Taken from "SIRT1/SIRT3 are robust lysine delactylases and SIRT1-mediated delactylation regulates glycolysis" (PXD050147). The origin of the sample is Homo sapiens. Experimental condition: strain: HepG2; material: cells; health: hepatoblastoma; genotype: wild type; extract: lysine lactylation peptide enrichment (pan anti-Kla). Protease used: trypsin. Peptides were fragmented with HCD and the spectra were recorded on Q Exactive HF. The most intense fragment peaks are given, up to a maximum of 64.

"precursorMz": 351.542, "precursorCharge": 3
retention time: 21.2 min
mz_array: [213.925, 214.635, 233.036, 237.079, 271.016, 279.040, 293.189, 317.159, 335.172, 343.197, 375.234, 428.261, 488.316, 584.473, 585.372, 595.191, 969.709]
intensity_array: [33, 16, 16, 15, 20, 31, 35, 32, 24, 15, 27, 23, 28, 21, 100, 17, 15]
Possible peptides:
- LEAPGPLK[Lactyl]R, probability 40%
- something else, probability 60%
Identified fragments:
293.19 y4++
375.23 y2
488.32 y3
585.37 y4